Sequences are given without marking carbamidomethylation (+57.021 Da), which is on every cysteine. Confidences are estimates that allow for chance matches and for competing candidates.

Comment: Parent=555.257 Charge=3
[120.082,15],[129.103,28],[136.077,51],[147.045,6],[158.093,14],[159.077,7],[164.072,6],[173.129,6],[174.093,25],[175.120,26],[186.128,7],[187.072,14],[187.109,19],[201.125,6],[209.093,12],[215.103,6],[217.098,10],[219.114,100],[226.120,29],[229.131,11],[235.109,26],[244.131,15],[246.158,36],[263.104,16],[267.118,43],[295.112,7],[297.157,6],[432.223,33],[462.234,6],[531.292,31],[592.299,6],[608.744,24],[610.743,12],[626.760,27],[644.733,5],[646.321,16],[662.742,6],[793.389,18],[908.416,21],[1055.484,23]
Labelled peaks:
175.120: y1 +R
246.158: y2 +A
432.223: y4 +GE
531.292: y5 +V
646.321: y6 +D
793.389: y7 +F
908.416: y8 +D
1055.484: y9 +F
592.299: y10 2+ +K
295.112: b2 +YM
158.093: y1-NH3
229.131: y2-NH3
267.118: a2
159.077: int. AD-CO
187.072: int. AD
187.109: int. DV-CO
215.103: int. DV
235.109: int. FD-CO
244.131: int. DK
263.104: int. FD
462.234: int. ADKF
120.082: F immonium
136.077: Y immonium
Best hit: YMADKFDFDVGEAR (confident)
Modifications: none
Elemental formula: C74H106N18O24S
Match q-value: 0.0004
Organism: Mytilus galloprovincialis
Precursor neutral mass: 1662.749 Da
Order not fixed by the main ion series: Y1-M2, A3-D4, G11-E12

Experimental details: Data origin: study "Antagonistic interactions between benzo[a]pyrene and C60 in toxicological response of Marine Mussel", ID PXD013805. Organism(s): Mytilus galloprovincialis. Proteins were digested with trypsin. Instrument | LTQ Orbitrap Velos.